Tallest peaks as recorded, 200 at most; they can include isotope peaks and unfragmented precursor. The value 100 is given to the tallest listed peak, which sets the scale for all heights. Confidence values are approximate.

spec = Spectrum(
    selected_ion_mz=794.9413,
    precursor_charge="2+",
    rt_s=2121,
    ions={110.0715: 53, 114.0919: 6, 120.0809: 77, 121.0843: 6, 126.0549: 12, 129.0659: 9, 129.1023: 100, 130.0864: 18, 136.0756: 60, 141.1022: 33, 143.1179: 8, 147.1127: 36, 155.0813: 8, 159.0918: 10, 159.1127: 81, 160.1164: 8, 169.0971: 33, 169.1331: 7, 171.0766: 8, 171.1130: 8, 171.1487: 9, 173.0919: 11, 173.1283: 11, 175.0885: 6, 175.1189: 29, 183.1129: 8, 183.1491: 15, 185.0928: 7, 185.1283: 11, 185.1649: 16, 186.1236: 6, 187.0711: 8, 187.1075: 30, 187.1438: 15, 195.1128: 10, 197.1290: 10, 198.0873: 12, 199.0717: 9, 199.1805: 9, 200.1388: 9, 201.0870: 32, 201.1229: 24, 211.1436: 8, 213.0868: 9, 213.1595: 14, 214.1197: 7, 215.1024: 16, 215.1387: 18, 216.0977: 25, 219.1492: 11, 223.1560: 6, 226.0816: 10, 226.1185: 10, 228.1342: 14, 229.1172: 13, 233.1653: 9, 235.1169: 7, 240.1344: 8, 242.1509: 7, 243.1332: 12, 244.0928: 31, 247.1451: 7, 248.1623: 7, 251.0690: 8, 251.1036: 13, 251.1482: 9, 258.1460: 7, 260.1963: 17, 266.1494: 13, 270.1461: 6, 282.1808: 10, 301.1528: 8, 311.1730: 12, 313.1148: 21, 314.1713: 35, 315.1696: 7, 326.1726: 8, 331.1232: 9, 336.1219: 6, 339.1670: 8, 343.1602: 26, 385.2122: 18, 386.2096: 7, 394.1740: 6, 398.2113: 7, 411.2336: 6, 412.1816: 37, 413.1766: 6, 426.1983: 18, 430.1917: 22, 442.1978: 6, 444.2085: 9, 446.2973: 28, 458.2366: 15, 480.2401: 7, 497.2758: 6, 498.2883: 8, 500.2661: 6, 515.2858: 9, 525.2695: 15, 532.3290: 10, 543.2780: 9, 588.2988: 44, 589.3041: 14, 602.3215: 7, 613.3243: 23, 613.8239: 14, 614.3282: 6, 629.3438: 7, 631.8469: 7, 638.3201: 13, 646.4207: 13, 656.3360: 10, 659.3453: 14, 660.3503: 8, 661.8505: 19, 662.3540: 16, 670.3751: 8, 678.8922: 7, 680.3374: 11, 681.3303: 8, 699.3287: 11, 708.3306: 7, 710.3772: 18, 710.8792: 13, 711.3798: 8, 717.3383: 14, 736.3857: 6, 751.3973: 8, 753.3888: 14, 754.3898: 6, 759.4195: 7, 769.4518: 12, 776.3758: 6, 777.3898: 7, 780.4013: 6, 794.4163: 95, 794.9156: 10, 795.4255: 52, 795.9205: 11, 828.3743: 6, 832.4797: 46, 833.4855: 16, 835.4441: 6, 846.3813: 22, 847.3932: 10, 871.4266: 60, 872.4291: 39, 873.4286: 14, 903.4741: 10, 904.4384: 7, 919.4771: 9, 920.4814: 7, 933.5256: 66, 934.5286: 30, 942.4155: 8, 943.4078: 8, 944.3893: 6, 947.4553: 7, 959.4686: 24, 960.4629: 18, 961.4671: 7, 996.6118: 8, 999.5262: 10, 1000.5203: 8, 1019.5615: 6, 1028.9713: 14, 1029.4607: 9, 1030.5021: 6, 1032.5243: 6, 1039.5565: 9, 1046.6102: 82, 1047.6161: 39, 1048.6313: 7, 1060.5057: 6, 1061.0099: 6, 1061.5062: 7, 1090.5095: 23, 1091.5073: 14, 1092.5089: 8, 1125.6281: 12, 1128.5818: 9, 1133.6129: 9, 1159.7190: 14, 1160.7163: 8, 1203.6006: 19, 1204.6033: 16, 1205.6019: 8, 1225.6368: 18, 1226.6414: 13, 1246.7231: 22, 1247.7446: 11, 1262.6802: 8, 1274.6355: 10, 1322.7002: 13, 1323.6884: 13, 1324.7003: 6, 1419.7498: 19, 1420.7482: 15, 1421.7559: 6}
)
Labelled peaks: 129.1023: y1-18; 130.0864: y1-17; 147.1127: y1; 187.1075: a2; 215.1024: b2; 260.1963: y2; 313.1148: internal-DQS-18; 315.1696: a3; 331.1232: internal-DQS; 343.1602: b3; 412.1816: b4-18; 430.1917: b4; 444.2085: internal-DQSI; 446.2973: y4; 515.2858: a5; 525.2695: b5-18; 543.2780: b5; 678.8922: y13-18^2; 832.4797: y8; 833.4855: y8+i; 933.5256: y9; 934.5286: y9+i; 1030.5021: b10; 1046.6102: y10; 1047.6161: y10+i; 1246.7231: y12
Proposed sequence: VDQSILTGESISVIK, confident, 99%
Precursor error: -2.5 ppm
Cleavages seen: 10 of 14

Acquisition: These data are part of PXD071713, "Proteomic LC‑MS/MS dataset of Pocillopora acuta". Species of origin: Pocillopora acuta. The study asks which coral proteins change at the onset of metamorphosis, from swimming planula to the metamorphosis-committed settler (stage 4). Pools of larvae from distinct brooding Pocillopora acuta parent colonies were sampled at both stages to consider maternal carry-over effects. Experimental condition: material: whole larvae (pool of 10); time: stage 4 settler. Digested with trypsin. These are HCD spectra acquired on Q Exactive HF.